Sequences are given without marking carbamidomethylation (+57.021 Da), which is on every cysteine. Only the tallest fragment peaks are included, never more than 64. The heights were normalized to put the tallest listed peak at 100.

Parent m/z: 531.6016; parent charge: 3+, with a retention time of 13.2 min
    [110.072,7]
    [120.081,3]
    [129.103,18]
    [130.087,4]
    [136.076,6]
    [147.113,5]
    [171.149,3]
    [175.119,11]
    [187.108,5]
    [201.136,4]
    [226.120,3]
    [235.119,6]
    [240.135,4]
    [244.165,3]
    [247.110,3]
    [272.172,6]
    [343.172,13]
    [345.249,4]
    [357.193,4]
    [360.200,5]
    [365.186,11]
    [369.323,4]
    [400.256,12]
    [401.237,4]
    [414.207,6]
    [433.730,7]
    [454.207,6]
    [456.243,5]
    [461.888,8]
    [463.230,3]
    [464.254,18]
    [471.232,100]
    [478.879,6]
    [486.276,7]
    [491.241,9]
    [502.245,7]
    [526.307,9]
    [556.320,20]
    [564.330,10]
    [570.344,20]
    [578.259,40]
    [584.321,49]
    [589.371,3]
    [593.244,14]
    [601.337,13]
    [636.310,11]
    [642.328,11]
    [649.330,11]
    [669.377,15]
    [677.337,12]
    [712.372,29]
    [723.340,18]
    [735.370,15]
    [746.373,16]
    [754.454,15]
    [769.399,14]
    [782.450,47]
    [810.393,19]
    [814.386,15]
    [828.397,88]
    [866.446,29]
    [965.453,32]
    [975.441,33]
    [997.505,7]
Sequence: RADQLQASCVVM[Oxidation]AK - confident
Mods: oxidation on M12
Chemical formula: C64H113N21O22S2
Monoisotopic mass: 1591.7810 Da
Bond coverage: 8 of 13
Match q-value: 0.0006
Annotated peaks:
- y1-18, 129.103
- y1-17, 130.087
- y1, 147.113
- b3, 343.172
- y3, 365.186
- y4-64, 400.256
- b4-17, 454.207
- y4, 464.254
- b4, 471.232
- a5, 556.320
- b5, 584.321
- b6, 712.372
- y7, 810.393

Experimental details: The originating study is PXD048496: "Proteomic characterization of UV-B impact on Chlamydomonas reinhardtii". The specimen is from Chlamydomonas reinhardtii. Digested with trypsin. The mass spectrometer used for acquisition was Q Exactive HF.